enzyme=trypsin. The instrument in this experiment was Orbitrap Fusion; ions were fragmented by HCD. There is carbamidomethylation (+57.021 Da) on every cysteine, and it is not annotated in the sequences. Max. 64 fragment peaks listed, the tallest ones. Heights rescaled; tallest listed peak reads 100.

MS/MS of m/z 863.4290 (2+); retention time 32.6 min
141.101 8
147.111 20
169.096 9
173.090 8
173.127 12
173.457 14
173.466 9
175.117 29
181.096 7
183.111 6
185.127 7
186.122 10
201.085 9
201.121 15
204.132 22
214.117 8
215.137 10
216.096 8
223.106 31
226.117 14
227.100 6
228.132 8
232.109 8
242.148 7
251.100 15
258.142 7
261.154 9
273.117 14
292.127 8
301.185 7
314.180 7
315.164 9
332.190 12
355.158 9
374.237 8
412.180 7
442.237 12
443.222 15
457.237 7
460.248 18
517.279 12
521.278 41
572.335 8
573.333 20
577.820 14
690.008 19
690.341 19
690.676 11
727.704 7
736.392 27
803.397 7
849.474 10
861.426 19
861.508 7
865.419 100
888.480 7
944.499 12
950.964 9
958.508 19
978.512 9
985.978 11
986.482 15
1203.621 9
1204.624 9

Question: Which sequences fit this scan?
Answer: SYTNGPQEIYIQQGK
Estimated probability: 99%
Competing matches: none found

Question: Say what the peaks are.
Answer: 223.11 [a(2)], 736.39 [y(6)], 204.13 [y(2)], 147.11 [y(1)], 573.33 [y(5)], 460.25 [y(4)], 251.10 [b(2)], 443.22 [y(4)-NH3], 273.12 [internal-TNG], 442.24 [y(4)-H2O], 332.19 [y(3)], 849.47 [y(7)], 186.12 [y(2)-H2O], 355.16 [internal-PQE], 315.16 [y(3)-NH3], 1204.62 [y(10) isotope], 1203.62 [y(10)], 978.51 [y(8)], 314.18 [y(3)-H2O], 412.18 [internal-GPQE]

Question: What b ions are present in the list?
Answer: b2.

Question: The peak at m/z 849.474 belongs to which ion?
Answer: m/z 849.474: y(7), the last 7 residues (IYIQQGK), charge 1+.

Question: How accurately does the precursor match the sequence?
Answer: +3.8 ppm, based on a calculated m/z of 863.4258.

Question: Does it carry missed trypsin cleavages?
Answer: Zero.